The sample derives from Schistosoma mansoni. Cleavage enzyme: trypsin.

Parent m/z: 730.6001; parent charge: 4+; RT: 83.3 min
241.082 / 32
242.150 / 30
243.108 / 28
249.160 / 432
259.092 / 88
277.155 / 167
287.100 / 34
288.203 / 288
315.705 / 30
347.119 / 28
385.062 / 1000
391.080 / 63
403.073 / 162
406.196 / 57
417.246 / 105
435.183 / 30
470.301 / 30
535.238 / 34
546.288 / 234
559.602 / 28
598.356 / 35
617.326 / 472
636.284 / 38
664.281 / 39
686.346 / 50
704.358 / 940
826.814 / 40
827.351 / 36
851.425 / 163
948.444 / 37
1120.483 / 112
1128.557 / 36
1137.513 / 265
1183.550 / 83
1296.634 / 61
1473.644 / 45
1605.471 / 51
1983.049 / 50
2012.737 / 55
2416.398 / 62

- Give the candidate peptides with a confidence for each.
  {"YLEEEYIKDLLQNMGDNFSAEEIR": 0.99}

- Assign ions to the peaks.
  241.082 is internal EE-H2O | 242.150 is internal LQ | 243.108 is internal QN | 249.160 is a2 | 259.092 is internal EE | 277.155 is b2 | 287.100 is internal GDN | 288.203 is y2 | 406.196 is b3 | 417.246 is y3 | 535.238 is b4 | 546.288 is y4 | 617.326 is y5 | 636.284 is a5 | 664.281 is b5 | 686.346 is y6-H2O | 704.358 is y6 | 827.351 is b6 | 851.425 is y7 | 948.444 is y8-NH3 | 1120.483 is y10-NH3 | 1128.557 is y19++ | 1137.513 is y10 | 1183.550 is b9 | 1296.634 is b10

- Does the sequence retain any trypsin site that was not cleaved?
  It contains 1, located after K8.

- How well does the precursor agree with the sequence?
  The m/z calculates to 730.5984, so the error is +2.4 ppm.

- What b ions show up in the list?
  b2, b3, b4, b5, b6, b9 and b10.

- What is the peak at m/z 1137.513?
  That's y10 at m/z 1137.513, in other words the last 10 residues (GDNFSAEEIR), charge 1+.